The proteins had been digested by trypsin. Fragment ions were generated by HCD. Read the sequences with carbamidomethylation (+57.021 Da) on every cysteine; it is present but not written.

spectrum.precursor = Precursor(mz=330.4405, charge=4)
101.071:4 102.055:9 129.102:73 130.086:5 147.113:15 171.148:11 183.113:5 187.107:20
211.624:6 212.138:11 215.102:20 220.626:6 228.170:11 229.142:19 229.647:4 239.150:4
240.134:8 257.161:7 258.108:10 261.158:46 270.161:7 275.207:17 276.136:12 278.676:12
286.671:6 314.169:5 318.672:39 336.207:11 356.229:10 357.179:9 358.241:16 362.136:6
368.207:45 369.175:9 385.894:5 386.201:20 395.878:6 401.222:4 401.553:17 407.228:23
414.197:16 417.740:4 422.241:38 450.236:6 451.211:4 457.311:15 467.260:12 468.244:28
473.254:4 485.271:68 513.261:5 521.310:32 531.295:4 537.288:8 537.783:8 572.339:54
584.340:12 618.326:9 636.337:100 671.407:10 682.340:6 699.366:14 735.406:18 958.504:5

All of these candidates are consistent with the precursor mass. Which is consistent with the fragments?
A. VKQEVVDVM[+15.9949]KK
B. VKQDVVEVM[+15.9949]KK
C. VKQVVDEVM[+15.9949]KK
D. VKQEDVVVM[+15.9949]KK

Option A.

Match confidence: very strong
Labelled peaks:
  147.11 y1
  275.21 y2
  422.24 y3
  211.62 y3(2+)
  521.31 y4
  261.16 y4(2+)
  636.34 y5
  318.67 y5(2+)
  735.41 y6
  368.21 y6(2+)
  417.74 y7(2+)
  407.23 y10(3+)
  228.17 b2
  356.23 b3
  485.27 b4
  584.34 b5
  129.10 y1-18
  130.09 y1-17
  358.24 y3-64
  457.31 y4-64
  572.34 y5-64
  618.33 y5-18
  286.67 y5-64(2+)
  671.41 y6-64
  336.21 y6-64(2+)
  473.25 y8-18(2+)
  537.29 y9-18(2+)
  537.78 y9-17(2+)
  467.26 b4-18
  468.24 b4-17
  187.11 internal-VD-28
  215.10 internal-VD
  257.16 internal-KQ
  258.11 internal-QE
  276.14 internal-M[+15.9949]K
  314.17 internal-VVD
  357.18 internal-QEV
  362.14 internal-DVM[+15.9949]
  386.20 internal-KQE
  101.07 imm Q
  102.06 imm E